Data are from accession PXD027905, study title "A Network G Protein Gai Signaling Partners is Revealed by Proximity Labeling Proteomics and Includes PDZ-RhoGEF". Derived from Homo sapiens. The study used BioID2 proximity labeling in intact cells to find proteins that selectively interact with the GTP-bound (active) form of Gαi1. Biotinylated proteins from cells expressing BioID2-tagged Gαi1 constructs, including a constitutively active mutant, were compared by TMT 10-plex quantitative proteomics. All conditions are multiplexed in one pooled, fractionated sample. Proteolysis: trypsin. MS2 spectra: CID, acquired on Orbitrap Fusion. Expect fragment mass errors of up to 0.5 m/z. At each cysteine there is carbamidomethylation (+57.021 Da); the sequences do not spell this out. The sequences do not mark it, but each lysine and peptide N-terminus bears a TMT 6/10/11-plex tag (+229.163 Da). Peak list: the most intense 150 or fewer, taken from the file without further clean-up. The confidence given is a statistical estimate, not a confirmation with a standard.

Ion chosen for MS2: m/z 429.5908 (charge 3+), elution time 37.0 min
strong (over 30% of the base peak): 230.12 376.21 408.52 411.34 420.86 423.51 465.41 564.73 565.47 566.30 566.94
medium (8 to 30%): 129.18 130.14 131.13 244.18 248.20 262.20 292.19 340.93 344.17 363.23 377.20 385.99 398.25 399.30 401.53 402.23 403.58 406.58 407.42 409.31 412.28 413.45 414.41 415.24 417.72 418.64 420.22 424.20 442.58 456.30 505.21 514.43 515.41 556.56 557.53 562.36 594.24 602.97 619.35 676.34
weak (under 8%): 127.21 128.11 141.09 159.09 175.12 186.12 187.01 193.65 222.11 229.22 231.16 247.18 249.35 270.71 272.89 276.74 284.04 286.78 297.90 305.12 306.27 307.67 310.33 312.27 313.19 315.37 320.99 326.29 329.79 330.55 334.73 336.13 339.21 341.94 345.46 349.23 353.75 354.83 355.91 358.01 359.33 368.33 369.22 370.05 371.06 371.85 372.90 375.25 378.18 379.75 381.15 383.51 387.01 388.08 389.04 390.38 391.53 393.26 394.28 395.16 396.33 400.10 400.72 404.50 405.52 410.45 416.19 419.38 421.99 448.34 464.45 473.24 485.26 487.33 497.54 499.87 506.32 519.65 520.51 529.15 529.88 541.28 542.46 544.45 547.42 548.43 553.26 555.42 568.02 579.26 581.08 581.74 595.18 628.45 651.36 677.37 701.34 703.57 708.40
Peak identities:
376.21: y1 +K
505.21: y2 +E
562.36: y3 +G
619.35: y4 +G
676.34: y5 +G
363.23: b6^2
456.30: b8^2 +GE
506.32: y2+i
677.37: y5+i
Best hit: RGPAGGGEK (very strong, 99%)
Modified residues: only the fixed ones; Chemical formula: C49[13C]8H97N15[15N]2O16; Backbone bonds with an ion: 5 of 8; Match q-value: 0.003; Observed mass: 1285.751 Da; Residues whose order the peaks leave open: R1-A4